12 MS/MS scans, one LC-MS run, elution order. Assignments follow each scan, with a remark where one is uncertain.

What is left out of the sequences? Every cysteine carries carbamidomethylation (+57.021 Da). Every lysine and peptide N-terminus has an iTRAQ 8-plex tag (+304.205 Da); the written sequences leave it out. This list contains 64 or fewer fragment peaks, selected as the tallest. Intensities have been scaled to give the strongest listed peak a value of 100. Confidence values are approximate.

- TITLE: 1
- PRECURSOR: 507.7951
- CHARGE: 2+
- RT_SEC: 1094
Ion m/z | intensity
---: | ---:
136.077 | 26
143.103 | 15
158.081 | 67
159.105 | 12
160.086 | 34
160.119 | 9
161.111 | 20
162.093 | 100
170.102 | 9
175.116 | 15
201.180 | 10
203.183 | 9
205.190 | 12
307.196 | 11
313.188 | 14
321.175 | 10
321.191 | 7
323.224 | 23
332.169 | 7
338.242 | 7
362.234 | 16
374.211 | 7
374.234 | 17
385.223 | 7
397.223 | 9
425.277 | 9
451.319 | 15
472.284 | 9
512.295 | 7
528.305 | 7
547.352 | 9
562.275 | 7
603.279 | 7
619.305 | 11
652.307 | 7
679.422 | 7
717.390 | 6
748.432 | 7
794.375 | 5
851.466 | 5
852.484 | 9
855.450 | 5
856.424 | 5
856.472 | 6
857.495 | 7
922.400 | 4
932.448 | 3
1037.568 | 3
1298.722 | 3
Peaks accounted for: -
Proposed peptide: unassigned

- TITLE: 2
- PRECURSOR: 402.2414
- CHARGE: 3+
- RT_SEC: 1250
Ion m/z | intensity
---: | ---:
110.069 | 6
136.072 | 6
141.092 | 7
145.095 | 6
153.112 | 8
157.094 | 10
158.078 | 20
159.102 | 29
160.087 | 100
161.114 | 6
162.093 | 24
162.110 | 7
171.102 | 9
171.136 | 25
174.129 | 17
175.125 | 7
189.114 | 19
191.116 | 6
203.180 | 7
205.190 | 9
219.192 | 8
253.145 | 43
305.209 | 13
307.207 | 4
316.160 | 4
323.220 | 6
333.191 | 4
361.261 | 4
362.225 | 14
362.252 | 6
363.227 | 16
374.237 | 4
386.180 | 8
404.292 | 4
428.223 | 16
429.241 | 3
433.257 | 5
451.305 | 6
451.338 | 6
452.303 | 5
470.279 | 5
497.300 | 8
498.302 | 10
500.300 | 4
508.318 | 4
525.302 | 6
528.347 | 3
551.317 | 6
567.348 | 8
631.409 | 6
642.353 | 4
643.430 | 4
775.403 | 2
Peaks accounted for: -
Proposed peptide: no peptide assigned

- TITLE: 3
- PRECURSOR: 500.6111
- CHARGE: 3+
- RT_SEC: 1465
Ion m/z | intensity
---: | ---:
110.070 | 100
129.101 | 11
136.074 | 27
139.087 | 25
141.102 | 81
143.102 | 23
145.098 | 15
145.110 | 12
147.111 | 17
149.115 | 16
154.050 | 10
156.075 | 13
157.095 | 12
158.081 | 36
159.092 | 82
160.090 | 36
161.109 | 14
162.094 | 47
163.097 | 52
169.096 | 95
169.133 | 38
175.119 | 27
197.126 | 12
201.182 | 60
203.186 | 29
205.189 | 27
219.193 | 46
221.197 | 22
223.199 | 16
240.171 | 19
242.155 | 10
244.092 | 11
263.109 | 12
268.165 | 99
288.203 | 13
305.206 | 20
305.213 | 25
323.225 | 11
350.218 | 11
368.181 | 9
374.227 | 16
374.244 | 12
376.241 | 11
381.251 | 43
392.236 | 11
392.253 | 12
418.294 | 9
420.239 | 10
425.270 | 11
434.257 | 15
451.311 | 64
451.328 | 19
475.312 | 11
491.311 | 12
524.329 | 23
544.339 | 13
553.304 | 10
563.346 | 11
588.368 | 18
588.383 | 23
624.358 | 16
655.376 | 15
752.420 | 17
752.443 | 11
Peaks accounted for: -
Proposed peptide: not identified

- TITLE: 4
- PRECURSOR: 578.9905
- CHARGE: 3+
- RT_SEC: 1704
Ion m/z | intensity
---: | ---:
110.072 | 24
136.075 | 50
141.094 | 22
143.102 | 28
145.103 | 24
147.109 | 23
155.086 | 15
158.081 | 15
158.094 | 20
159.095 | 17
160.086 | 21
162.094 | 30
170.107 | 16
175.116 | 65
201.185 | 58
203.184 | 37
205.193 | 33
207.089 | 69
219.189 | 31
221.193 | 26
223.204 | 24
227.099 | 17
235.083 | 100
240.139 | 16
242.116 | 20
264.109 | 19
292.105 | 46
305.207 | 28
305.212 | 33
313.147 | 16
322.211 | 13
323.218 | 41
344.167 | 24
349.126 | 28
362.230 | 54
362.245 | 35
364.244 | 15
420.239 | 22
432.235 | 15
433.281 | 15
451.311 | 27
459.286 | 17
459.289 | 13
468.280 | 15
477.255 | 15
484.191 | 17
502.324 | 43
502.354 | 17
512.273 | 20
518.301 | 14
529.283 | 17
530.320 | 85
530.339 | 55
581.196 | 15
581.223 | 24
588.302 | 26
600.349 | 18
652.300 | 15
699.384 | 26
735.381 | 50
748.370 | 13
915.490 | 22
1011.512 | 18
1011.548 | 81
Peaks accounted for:
175.116	y(1)+ +R
432.235	y(3)+ +AW
529.283	y(4)+ +P
699.384	y(6)+ +VA
1011.548	y(10)+
362.230	b(1)+ +G
459.286	b(2)+ +P
530.320	b(3)+ +A
158.094	y(1)-NH3+
344.167	y(2)-NH3+
502.324	a(3)+
313.147	internal-PGSA
159.095	imm W
305.212	intact tag
Proposed peptide: GPAPPPGSAVAPAWR (probable)
Modifications: only the fixed ones
Backbone bonds with an ion: 8 of 14
Protein's organism: Felis catus

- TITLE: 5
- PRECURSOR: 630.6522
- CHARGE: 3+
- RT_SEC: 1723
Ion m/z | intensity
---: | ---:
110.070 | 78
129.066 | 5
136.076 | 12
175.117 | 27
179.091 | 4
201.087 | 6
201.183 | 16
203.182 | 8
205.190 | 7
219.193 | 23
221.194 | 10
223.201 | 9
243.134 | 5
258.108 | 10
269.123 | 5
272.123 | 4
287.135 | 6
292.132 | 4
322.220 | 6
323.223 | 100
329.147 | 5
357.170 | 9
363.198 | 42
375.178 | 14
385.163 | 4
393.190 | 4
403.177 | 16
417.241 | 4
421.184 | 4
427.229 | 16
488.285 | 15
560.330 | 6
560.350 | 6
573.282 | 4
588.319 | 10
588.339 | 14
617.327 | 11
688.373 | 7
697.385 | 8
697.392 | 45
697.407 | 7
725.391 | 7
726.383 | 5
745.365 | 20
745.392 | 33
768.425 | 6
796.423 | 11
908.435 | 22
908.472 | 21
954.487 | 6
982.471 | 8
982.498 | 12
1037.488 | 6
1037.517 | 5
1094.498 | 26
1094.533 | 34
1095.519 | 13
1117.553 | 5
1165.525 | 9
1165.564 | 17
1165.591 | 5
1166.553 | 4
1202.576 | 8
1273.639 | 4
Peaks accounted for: -
Proposed peptide: not identified

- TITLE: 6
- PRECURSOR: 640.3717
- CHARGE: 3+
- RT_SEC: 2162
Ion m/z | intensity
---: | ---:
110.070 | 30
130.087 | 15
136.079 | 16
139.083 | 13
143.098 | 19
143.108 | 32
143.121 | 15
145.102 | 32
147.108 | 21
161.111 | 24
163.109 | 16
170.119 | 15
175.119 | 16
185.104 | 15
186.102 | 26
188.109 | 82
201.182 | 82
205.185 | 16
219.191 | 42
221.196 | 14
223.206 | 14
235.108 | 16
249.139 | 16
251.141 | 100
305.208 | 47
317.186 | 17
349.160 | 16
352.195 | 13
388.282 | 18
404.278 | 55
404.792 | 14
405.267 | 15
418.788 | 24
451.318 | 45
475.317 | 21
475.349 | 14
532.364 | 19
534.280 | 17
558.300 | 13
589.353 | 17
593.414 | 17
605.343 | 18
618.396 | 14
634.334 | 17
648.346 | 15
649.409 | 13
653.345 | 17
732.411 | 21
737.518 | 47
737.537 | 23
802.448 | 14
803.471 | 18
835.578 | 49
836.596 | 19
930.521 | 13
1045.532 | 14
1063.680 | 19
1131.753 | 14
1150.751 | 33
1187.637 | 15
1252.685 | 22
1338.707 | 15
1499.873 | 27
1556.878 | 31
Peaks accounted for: -
Proposed peptide: no peptide assigned

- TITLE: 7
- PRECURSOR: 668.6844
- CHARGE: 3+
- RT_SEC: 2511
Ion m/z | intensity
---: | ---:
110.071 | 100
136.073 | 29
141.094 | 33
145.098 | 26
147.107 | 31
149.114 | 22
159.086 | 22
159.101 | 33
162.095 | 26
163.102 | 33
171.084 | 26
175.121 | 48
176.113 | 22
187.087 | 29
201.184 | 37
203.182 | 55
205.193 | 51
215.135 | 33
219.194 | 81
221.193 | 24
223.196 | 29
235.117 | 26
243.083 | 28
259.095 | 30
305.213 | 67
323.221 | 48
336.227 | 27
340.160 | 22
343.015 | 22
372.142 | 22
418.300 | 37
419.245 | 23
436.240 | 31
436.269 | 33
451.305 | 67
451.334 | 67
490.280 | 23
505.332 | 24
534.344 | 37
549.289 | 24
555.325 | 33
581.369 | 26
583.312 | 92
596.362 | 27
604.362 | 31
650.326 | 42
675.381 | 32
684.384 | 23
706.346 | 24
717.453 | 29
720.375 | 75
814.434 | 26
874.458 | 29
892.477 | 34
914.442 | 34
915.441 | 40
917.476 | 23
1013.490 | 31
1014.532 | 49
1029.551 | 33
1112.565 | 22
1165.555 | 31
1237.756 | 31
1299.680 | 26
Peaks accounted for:
175.121	y(1)+ +R
914.442	y(7)+
1013.490	y(8)+ +V
1112.565	y(9)+ +V
583.312	b(2)+ +MF
720.375	b(3)+ +H
892.477	b(5)+ +AT
915.441	b(13)++
874.458	b(5)-H2O+
555.325	a(2)+
110.071	imm H
305.213	intact tag
Proposed peptide: MFHATVVTESQFFR (uncertain)

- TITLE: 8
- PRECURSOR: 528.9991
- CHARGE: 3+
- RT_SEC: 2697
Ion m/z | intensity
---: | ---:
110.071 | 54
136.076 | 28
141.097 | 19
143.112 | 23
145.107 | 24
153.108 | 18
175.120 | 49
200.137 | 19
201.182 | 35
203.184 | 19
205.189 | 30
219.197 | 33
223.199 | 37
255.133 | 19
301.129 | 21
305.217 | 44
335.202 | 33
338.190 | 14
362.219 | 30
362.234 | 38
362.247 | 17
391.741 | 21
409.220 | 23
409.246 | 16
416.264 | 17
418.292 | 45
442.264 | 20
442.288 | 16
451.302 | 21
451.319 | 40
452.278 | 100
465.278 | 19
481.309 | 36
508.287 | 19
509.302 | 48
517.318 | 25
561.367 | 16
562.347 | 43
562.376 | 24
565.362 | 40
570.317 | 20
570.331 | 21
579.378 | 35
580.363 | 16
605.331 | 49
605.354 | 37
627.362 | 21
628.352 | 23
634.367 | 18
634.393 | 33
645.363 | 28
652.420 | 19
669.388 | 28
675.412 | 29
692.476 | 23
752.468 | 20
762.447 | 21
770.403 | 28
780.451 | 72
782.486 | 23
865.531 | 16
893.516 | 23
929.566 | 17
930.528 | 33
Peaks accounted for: -
Proposed peptide: unidentified

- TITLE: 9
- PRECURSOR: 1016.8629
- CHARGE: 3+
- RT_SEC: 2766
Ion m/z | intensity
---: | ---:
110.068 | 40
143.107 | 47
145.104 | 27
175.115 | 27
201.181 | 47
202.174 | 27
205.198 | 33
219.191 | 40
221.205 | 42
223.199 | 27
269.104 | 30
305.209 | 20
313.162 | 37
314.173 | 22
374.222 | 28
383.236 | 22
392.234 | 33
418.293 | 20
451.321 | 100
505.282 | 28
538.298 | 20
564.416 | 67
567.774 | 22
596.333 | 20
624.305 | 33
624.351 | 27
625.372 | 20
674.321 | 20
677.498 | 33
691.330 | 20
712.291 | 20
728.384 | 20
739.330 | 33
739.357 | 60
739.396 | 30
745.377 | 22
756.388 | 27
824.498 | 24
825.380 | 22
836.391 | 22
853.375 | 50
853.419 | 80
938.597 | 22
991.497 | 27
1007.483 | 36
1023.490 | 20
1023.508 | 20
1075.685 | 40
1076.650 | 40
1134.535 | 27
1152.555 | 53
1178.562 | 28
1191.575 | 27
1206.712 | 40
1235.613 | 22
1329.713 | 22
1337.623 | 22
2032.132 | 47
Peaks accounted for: -
Proposed peptide: unassigned

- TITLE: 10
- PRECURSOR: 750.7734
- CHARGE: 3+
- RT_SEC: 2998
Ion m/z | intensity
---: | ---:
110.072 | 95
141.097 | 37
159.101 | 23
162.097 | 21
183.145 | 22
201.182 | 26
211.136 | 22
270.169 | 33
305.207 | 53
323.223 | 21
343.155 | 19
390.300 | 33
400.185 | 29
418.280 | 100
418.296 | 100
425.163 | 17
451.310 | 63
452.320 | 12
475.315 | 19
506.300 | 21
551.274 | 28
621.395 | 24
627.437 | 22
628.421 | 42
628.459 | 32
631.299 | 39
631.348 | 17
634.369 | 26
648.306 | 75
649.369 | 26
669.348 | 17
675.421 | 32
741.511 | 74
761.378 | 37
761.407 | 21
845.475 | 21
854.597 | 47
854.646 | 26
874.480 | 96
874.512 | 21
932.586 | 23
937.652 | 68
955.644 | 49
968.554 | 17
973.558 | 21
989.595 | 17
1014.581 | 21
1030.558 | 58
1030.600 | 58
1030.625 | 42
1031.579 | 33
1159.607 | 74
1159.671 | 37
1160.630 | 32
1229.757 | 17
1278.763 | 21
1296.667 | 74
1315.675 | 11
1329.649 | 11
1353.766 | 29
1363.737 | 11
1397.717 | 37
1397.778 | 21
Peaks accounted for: -
Proposed peptide: no peptide assigned

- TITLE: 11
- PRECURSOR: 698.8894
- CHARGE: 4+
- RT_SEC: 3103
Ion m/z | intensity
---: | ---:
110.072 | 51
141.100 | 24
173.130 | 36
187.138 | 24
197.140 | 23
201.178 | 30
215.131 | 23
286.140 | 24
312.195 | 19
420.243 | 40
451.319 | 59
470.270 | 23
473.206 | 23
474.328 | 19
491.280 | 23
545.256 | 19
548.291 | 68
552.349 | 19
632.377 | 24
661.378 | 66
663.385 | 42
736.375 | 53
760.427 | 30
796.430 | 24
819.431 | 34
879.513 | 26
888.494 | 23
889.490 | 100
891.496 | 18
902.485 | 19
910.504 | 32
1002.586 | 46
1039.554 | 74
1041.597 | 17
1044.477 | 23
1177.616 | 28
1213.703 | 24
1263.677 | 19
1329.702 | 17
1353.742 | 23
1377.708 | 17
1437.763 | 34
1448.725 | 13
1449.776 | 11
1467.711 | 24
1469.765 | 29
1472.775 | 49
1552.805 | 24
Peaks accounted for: -
Proposed peptide: not identified

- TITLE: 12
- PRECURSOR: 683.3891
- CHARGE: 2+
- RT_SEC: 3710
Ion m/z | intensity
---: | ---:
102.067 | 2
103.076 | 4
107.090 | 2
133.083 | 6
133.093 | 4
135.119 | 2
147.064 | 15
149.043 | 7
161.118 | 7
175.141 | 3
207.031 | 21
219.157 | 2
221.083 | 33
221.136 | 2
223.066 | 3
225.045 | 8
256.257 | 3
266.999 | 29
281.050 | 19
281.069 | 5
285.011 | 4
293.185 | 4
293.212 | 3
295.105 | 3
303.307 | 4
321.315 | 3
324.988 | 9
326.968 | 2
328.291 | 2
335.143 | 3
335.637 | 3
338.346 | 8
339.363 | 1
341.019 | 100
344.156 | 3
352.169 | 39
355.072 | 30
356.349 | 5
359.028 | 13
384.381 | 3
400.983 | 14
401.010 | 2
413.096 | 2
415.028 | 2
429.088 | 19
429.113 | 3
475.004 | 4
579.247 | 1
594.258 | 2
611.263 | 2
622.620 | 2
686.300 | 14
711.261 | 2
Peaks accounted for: -
Proposed peptide: unidentified

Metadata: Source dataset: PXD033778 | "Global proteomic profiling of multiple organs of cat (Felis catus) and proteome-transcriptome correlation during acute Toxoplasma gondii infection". Organism: Felis catus. Sample details: time: 7 days post-infection. Proteolysis: trypsin. Instrument used: TripleTOF 5600.